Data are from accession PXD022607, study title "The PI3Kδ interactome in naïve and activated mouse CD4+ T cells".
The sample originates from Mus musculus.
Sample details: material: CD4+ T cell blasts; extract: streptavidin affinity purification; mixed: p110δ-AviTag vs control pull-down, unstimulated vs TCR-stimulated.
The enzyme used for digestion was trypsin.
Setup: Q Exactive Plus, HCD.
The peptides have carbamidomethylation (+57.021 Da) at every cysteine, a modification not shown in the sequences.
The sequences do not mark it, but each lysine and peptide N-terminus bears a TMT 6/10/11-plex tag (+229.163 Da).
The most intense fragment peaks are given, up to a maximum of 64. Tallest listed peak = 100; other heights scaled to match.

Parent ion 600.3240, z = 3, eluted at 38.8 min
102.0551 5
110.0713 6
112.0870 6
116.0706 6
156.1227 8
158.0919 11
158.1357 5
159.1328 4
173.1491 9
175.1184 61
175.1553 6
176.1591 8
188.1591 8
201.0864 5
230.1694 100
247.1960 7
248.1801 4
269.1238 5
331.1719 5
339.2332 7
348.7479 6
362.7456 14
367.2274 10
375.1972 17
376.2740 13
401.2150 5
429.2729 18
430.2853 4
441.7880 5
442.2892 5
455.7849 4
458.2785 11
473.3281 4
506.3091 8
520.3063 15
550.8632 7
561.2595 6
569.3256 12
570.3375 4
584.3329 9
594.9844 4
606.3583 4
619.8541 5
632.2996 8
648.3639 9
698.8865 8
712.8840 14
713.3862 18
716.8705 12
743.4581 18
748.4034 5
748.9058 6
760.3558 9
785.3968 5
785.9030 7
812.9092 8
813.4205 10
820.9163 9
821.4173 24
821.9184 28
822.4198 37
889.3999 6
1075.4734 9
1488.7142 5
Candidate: HKWEQAGEAER (0.99)
Mods: only the fixed ones | Theoretical neutral mass: 1797.9528 Da | Error: -1.4 ppm | Explained intensity: 51%
Fragment annotation: 102.0551: imm. E | 110.0713: imm. H | 112.0870: imm. R-NH3 | 158.0919: y1-NH3 | 175.1184: y1 | 230.1694: cleaved tag | 339.2332: a1 | 362.7456: b2 2+ | 367.2274: b1 | 375.1972: y3 | 455.7849: b3 2+ | 520.3063: b4 2+ | 561.2595: y5 | 584.3329: b5 2+ | 619.8541: b6 2+ | 632.2996: y6 | 648.3639: b7 2+ | 712.8840: b8 2+ | 713.3862: b8 2+ isotope | 716.8705: y10 2+ | 748.4034: b9 2+ | 748.9058: b9 2+ isotope | 760.3558: y7 | 889.3999: y8 | 1075.4734: y9